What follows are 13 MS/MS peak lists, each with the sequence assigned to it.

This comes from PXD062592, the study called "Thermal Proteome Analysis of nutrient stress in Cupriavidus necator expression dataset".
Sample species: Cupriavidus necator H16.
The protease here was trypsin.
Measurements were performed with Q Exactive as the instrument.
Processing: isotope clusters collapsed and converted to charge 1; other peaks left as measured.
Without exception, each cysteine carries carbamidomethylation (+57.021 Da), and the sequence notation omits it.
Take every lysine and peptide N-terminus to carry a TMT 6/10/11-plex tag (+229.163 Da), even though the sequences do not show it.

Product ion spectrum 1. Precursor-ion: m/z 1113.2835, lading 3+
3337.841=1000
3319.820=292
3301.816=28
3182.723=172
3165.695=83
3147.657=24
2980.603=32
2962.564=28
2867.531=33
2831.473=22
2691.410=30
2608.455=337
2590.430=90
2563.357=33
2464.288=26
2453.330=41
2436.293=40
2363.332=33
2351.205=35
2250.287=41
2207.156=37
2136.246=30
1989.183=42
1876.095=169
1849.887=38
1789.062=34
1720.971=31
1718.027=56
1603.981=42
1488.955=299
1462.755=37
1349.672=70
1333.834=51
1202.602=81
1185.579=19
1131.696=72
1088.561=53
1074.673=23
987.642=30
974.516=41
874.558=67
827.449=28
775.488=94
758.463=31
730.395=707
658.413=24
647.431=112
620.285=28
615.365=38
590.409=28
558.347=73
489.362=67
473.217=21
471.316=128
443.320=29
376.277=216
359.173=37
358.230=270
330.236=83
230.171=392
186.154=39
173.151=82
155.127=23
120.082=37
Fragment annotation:
imm(F) 120.082
whole tag 230.171
a1 330.236
b1 358.230
int PFN 359.173
y1 376.277
a2 443.320
b2 471.316
int PFNN 473.217
y2 489.362
b3 558.347
y3 590.409
b4 615.365
int PFNNF 620.285
y4 647.431
b5 730.395
y5-NH3 758.463
y5 775.488
b6 827.449
y6 874.558
b7 974.516
y7 987.642
y8 1074.673
b8 1088.561
y9 1131.696
b9-NH3 1185.579
b9 1202.602
b10 1349.672
b11 1462.755
y10 1488.955
y11 1603.981
y12 1718.027
y13 1789.062
b15 1849.887
y14 1876.095
y15 1989.183
y16 2136.246
b16 2207.156
y17 2250.287
b18 2351.205
a19 2436.293
b19 2464.288
b20 2563.357
y20-H2O 2590.430
y20 2608.455
b21 2691.410
b23-H2O 2831.473
y23 2867.531
b24 2962.564
y24 2980.603
precursor 3337.841
Candidate peptides:
1. QLSGDPFNNFISANDKGSLVQGTIK | 99%
Monoisotopic mass: 3336.8286 Da | From protein: 30S ribosomal protein S1 (rpsA, Q0KDH6) | Position in protein: 440-464 | Precursor neutral mass: 3336.829 Da | Residues the ladder does not order: none

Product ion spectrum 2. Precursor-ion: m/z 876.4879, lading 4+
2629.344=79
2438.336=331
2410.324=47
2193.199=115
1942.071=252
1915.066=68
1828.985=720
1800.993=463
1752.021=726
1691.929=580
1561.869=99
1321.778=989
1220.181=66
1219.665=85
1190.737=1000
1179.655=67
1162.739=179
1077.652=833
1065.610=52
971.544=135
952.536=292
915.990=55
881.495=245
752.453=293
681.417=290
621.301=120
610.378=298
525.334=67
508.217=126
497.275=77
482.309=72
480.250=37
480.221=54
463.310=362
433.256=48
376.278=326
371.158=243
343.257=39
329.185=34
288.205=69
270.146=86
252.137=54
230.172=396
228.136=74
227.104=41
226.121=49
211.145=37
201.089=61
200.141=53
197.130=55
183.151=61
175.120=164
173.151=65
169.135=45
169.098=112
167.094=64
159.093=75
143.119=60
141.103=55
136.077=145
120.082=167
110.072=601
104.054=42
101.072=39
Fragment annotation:
imm(M) 104.054
imm(H) 110.072
imm(F) 120.082
int PA-CO 141.103
int PA 169.098
int LP-CO 183.151
int NL-CO 200.141
int AE 201.089
int LP 211.145
int NL 228.136
whole tag 230.172
int PAT-H2O 252.137
int PAT 270.146
int TLN 329.185
int PGTD 371.158
y1 376.278
y2 463.310
b5++ 482.309
int PATLN 497.275
int PGTDH 508.217
y3 610.378
int PGTDHL 621.301
y4 681.417
y5 752.453
y6 881.495
y7 952.536
b14++ 971.544
y8 1065.610
b6 1077.652
a7 1162.739
y9 1179.655
b7 1190.737
b19++ 1219.665
b8 1321.778
b12 1691.929
a13 1800.993
b13 1828.985
b14 1942.071
b17-H2O 2193.199
b19 2438.336
Candidate peptides:
1. KAFSANLMPGTDHLPATLNIAEAAFSK | 99%
Monoisotopic mass: 3501.9262 Da | From protein: Aspartate aminotransferase family protein (aptA, Q0KEZ8) | Position in protein: 165-191 | Precursor neutral mass: 3501.922 Da | Residues the ladder does not order: K1-A5, P9-D12, P15-L18

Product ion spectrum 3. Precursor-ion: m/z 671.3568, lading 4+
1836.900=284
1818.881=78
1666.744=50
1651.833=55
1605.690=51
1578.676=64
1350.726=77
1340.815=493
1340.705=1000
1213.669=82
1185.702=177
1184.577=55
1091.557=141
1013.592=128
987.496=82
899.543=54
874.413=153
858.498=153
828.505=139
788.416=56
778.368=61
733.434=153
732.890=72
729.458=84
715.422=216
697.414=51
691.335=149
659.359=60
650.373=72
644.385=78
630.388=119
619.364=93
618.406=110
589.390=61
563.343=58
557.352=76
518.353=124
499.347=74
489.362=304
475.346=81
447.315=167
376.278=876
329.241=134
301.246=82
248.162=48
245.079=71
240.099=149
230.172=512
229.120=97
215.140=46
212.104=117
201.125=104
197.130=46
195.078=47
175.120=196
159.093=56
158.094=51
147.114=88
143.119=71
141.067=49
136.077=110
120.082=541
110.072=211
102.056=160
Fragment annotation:
imm(E) 102.056
imm(H) 110.072
whole tag 230.172
a1 301.246
b1 329.241
y1 376.278
y2 489.362
b3 557.352
y3 618.406
b4 644.385
b5-H2O 697.414
b5 715.422
b12++ 732.890
y4 733.434
b6 828.505
b7 899.543
b8 1013.592
b10 1213.669
b11 1350.726
y13-H2O 1651.833
b16-H2O 1818.881
b16 1836.900
Candidate peptides:
1. VVESAIANAEHNEGADIDELK | 99%
Monoisotopic mass: 2681.3914 Da | From protein: Large ribosomal subunit protein uL22 (rplV, Q0K624) | Position in protein: 50-70 | Precursor neutral mass: 2681.398 Da | Residues the ladder does not order: V2-E3, A9-E10, E13-D16

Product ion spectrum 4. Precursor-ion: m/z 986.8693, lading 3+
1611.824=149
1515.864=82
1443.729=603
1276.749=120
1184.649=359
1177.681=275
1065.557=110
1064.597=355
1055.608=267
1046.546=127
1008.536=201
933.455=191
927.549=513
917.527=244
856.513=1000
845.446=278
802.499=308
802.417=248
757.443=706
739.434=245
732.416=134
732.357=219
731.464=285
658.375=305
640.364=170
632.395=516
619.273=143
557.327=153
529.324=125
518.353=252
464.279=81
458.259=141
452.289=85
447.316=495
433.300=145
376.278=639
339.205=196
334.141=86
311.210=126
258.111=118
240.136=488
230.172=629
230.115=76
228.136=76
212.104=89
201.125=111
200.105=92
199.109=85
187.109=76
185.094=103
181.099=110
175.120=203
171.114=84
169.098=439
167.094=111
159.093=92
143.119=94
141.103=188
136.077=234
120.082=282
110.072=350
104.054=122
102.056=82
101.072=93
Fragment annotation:
imm(Q) 101.072
imm(E) 102.056
imm(F) 120.082
int PA-CO 141.103
int VA-CO 143.119
int PA 169.098
int VA 171.114
int AQ 200.105
int VT 201.125
int QE-CO 230.115
whole tag 230.172
int PAA 240.136
int QE 258.111
int FDA 334.141
int PAAV 339.205
y1 376.278
y2 447.316
int PAAVI 452.289
b2 458.259
y3 518.353
b3 557.327
y4 632.395
b4-H2O 640.364
b4 658.375
y5 731.464
b5-H2O 739.434
b5 757.443
y6 802.499
b6 856.513
y7 917.527
b7 927.549
b8 1055.608
y8 1064.597
y9 1177.681
b9 1184.649
y10 1276.749
b12 1443.729
b14 1611.824
Candidate peptides:
1. NNVTVVAQESGDPAAVIFDAVNAAK | 99%
Monoisotopic mass: 2957.5864 Da | From protein: Signal recognition particle receptor FtsY (ftsY, Q0KEQ7) | Position in protein: 240-264 | Precursor neutral mass: 2957.586 Da | Residues the ladder does not order: N1-N2, S10-D12, P13-A14

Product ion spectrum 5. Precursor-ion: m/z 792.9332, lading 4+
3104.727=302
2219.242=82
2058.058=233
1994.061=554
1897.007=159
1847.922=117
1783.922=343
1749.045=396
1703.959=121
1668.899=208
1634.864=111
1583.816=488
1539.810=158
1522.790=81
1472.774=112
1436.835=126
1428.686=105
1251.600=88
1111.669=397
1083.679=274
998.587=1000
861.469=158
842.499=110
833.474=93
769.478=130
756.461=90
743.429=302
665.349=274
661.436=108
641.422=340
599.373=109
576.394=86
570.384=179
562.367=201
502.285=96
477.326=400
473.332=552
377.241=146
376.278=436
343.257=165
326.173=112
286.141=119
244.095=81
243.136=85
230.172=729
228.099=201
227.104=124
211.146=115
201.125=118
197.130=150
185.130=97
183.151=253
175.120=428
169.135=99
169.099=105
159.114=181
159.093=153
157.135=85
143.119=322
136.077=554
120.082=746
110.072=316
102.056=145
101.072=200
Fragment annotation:
imm(E) 102.056
y1 175.120
whole tag 230.172
b4 743.429
b5 842.499
b7 998.587
a8 1083.679
b8 1111.669
b11 1436.835
y13 1472.774
y15-CH4SO 1668.899
y16-CH4SO 1783.922
y16 1847.922
y17-CH4SO 1897.007
y18-CH4SO 1994.061
y18 2058.058
Candidate peptides:
1. RVEEVVGIPIDM[Oxidation]ISTGPDRDETILLR | 90%
Monoisotopic mass: 3167.7063 Da | From protein: Adenylosuccinate synthetase (purA, A0AAE5ZFE8) | Position in protein: 416-441 | Precursor neutral mass: 3167.704 Da | Residues the ladder does not order: R1-E4, V6-G7, P9-I10, M12-I13, S14-L25

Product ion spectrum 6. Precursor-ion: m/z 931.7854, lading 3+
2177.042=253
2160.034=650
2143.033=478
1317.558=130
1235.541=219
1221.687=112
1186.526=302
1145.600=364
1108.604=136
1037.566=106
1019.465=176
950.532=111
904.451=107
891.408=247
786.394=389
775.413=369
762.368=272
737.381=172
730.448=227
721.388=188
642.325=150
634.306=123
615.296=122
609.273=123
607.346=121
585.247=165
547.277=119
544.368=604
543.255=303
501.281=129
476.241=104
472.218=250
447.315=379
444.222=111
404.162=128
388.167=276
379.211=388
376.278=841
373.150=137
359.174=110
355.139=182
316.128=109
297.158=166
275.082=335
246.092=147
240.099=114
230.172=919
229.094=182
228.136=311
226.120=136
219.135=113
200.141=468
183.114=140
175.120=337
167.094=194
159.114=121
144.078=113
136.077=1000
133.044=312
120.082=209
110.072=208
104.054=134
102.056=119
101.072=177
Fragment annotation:
imm(Q) 101.072
imm(E) 102.056
imm(M) 104.054
imm(F) 120.082
y1 175.120
int VGA 228.136
whole tag 230.172
y3 379.211
y8-NH3++ 444.222
b2 476.241
b3 547.277
b4 634.306
y14-H2O++ 721.388
b5 762.368
y7 775.413
b6 891.408
y8 904.451
b7 1019.465
y11 1145.600
b9 1235.541
y20-NH3 2143.033
y20 2160.034
Candidate peptides:
1. MDASQEQTDVQSVGALEPIADGFR | 90%
Monoisotopic mass: 2792.3490 Da | From protein: Catalase-peroxidase (katG, Q0K815) | Position in protein: 582-605 | Precursor neutral mass: 2792.334 Da | Residues the ladder does not order: M1-D2, T8-D9, V10-V13, G14-L16, P18-D21, G22-F23

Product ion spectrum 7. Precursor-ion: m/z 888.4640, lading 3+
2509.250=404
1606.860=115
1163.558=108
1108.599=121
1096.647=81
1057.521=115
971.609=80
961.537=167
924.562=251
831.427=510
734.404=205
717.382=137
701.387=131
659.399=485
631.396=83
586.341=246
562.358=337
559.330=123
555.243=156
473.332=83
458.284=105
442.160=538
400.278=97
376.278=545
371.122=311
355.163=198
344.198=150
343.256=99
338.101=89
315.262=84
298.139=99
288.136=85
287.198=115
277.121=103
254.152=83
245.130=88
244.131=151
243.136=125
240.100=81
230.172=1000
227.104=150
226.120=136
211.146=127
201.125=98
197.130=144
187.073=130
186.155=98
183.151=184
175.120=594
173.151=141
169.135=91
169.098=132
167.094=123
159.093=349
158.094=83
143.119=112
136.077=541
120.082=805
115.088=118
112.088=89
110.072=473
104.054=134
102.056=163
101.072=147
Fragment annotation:
imm(Q) 101.072
imm(E) 102.056
imm(M) 104.054
imm(R-NH3) 112.088
imm(F) 120.082
y1-NH3 158.094
y1 175.120
whole tag 230.172
int PEQ 355.163
b2 400.278
b4 586.341
y5 659.399
b5 717.382
b6 831.427
b8 1057.521
y13 1606.860
Candidate peptides:
1. GLGEMNPEQLFETTLDVTQRR | 90%
Monoisotopic mass: 2662.3588 Da | From protein: DNA gyrase subunit B (gyrB, Q0KFR6) | Position in protein: 778-798 | Precursor neutral mass: 2662.370 Da | Residues the ladder does not order: G1-L2, G3-E4, P7-E8, Q9-D16, V17-R20

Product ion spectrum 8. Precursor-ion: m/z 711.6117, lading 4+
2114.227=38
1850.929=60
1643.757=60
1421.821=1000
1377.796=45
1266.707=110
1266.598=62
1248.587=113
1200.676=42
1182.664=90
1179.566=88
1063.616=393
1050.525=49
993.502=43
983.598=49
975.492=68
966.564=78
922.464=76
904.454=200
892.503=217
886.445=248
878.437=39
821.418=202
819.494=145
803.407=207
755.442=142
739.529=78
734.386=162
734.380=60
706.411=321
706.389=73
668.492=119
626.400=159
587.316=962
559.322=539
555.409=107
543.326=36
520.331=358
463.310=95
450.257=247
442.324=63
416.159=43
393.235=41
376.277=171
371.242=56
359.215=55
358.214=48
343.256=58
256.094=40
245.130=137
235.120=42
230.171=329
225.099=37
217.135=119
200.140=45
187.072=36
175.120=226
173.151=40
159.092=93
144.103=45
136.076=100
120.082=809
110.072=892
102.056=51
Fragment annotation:
imm(E) 102.056
imm(H) 110.072
imm(F) 120.082
imm(Y) 136.076
imm(W) 159.092
int GE 187.072
int PF-CO 217.135
whole tag 230.171
int HP 235.120
int PF 245.130
int PFL 358.214
y1 376.277
b1 393.235
int YDH 416.159
b2 450.257
y2 463.310
y3 520.331
a3 559.322
b3 587.316
a4 706.389
y4 706.411
b4 734.380
b5-H2O 803.407
y5 819.494
b5 821.418
b6-H2O 904.454
b6 922.464
y6 966.564
b7-H2O 975.492
b7 993.502
b8 1050.525
y7 1063.616
b9 1179.566
y8-H2O 1182.664
y8 1200.676
b10-H2O 1248.587
b10 1266.598
b13 1643.757
y14 1850.929
Candidate peptides:
1. YGHFSTAGESVYDHPFLWGSK | 99%
Monoisotopic mass: 2842.4121 Da | From protein: Cbb3-type cytochrome oxidase, monoheme subunit II (ccoO, Q0K9A7) | Position in protein: 89-109 | Precursor neutral mass: 2842.418 Da | Residues the ladder does not order: V11-D13

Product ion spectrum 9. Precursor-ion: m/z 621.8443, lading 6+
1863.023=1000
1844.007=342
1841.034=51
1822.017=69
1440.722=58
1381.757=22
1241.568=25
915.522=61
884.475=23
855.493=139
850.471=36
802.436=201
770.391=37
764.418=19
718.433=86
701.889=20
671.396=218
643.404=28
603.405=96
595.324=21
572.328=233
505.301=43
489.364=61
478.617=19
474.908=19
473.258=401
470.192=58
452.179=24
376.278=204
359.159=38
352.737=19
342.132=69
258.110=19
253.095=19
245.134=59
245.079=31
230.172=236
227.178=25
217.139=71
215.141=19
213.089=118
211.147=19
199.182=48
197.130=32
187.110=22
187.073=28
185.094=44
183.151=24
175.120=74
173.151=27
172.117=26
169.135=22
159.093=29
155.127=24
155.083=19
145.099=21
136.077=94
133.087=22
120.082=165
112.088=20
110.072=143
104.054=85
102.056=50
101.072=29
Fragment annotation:
imm(Q) 101.072
imm(E) 102.056
imm(M) 104.054
imm(H) 110.072
imm(Y) 136.077
whole tag 230.172
int PDE 342.132
y1 376.278
int PDEQ 470.192
b3 473.258
y2 489.364
b4 572.328
y3 603.405
a5 643.404
b5 671.396
y4 718.433
int YKNE 764.418
b6 802.436
y5 855.493
b7 915.522
Candidate peptides:
1. GADVVMILLPDEQIADVYKNEVHDNIK | 90%
Monoisotopic mass: 3725.0318 Da | From protein: Ketol-acid reductoisomerase (NADP(+)) (ilvC, Q0KCU2) | Position in protein: 72-98 | Precursor neutral mass: 3725.022 Da | Residues the ladder does not order: G1-D3, L8-V22

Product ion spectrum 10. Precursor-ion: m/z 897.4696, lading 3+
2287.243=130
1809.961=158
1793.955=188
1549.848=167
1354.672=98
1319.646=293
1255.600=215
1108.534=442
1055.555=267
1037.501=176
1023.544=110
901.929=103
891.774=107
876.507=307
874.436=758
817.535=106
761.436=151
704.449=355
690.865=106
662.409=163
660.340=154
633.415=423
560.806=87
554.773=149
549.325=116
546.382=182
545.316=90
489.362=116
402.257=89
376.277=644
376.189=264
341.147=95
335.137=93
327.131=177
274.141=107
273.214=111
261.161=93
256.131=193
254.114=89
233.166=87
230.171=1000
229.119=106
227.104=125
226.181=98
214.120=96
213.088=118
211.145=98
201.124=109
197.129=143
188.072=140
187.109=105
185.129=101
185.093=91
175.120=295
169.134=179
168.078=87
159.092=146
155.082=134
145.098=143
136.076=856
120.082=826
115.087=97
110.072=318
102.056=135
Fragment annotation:
imm(F) 120.082
imm(Y) 136.076
int AL 185.129
int LD-CO 201.124
int VN 214.120
int LD 229.119
whole tag 230.171
int GNY 335.137
y1 376.277
y2 489.362
b3 545.316
y3 546.382
y4 633.415
b4 660.340
y5 704.449
y6 817.535
b6 874.436
b7 1037.501
b8 1108.534
b9 1255.600
b10 1354.672
Candidate peptides:
1. SLDDVDYAFVNGNYALASGLK | 90%
Monoisotopic mass: 2689.4005 Da | From protein: Lipoprotein (H16_B2232, Q0JZ10) | Position in protein: 193-213 | Precursor neutral mass: 2689.387 Da | Residues the ladder does not order: S1-D3, V5-D6, N11-A15

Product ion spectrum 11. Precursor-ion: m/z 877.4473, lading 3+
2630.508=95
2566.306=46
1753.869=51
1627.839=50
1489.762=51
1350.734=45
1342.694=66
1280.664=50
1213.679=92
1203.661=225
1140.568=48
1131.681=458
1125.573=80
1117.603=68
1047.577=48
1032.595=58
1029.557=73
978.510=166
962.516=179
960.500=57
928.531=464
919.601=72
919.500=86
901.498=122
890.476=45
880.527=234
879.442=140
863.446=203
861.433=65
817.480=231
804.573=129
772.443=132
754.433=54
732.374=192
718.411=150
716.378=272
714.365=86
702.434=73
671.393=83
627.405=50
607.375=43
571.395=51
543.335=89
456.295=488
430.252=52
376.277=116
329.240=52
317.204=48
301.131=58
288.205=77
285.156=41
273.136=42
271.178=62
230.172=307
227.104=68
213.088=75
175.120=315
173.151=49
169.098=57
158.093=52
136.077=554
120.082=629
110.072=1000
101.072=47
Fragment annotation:
imm(Q) 101.072
imm(H) 110.072
imm(F) 120.082
imm(Y) 136.077
y1-NH3 158.093
y1 175.120
int PE 227.104
whole tag 230.172
y2-NH3 271.178
int QGV 285.156
y2 288.205
b1 317.204
y5 571.395
y6 702.434
b5 716.378
b6 863.446
y8 928.531
b7 962.516
b8 1125.573
Candidate peptides:
1. SQGVDFVYFGGYH[Oxidation]PEMGLLLR | 98%
Monoisotopic mass: 2629.3202 Da | From protein: ABC-type transporter, periplasmic component: HAAT family (livK1, Q0K8G3) | Position in protein: 216-236 | Precursor neutral mass: 2629.320 Da | Residues the ladder does not order: Q2-D5, F9-H13, P14-E15, G17-L19

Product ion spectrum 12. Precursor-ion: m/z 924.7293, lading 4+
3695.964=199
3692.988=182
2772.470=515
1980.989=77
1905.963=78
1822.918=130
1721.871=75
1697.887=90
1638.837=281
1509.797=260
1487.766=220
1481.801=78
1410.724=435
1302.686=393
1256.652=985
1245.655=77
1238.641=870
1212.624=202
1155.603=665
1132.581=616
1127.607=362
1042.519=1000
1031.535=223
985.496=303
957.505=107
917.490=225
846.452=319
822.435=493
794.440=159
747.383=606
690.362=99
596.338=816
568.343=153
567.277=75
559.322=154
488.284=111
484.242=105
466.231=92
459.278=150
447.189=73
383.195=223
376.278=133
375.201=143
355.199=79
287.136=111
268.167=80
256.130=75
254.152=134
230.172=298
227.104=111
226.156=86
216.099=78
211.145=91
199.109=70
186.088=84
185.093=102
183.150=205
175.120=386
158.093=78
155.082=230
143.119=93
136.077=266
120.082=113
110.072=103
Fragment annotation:
imm(H) 110.072
imm(Y) 136.077
int PG 155.082
y1-NH3 158.093
y1 175.120
int PL-CO 183.150
int GQ 186.088
int TP 199.109
int PL 211.145
int TN 216.099
int PE 227.104
whole tag 230.172
int PGV 254.152
int TPG 256.130
int GPL 268.167
y2-NH3 287.136
int TPGV 355.199
y3 375.201
int PGVE 383.195
int PEYG 447.189
b3 459.278
b7-H2O++ 484.242
y4 488.284
y5 559.322
a4 568.343
b4 596.338
y6 690.362
y7 747.383
a6 794.440
b6 822.435
y8 846.452
y9 917.490
a7 957.505
b7 985.496
y10 1031.535
b8 1042.519
a9 1127.607
y11 1132.581
b9 1155.603
b10-H2O 1238.641
y12 1245.655
b10 1256.652
y13 1302.686
b12 1410.724
a13 1481.801
y15 1487.766
b13 1509.797
b14 1638.837
b15-H2O 1721.871
b16-H2O 1822.918
b18-H2O 1980.989
Candidate peptides:
1. TAGHPEYGITPGVETTTGPLGQGITNAVGMALAER | 99%
Monoisotopic mass: 3694.8828 Da | From protein: Transketolase (tktA, Q0K6Z9) | Position in protein: 110-144 | Precursor neutral mass: 3694.888 Da | Residues the ladder does not order: T1-G3, P5-E6, P11-G12, T15-L20, G21-Q22, A33-E34

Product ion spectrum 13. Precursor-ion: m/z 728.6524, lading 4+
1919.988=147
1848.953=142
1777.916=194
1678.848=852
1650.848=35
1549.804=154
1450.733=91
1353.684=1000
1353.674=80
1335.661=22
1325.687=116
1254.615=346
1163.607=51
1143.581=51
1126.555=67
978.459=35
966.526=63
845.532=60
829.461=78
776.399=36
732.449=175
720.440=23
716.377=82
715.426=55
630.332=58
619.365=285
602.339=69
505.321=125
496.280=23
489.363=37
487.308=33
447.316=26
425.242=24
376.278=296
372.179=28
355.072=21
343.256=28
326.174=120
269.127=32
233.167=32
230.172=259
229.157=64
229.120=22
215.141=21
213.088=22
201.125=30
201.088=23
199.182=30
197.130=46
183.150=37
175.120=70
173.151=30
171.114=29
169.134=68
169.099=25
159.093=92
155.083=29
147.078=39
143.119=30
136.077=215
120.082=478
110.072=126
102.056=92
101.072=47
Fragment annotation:
imm(Q) 101.072
imm(E) 102.056
imm(H) 110.072
imm(F) 120.082
int VA-CO 143.119
int VP-CO 169.134
int VA 171.114
int VP 197.130
int VE-CO 201.125
int VE 229.120
whole tag 230.172
int PVE 326.174
y1 376.278
int VPVE 425.242
y2-H2O 487.308
int PVEVA 496.280
y2 505.321
y3-NH3 602.339
y3 619.365
y4-NH3 715.426
b5 716.377
y4 732.449
b6 829.461
y5 845.532
b7 966.526
b8 1126.555
b9 1254.615
a10 1325.687
b10-H2O 1335.661
b10 1353.674
b11 1450.733
b12 1549.804
a13 1650.848
b13 1678.848
b14 1777.916
b15 1848.953
b16 1919.988
Candidate peptides:
1. ENTAAIHCQVPVEVAAFLLNEK | 99%
Monoisotopic mass: 2910.5679 Da | From protein: Ribonuclease E (cafA2, Q0K8K8) | Position in protein: 432-453 | Precursor neutral mass: 2910.580 Da | Residues the ladder does not order: E1-A5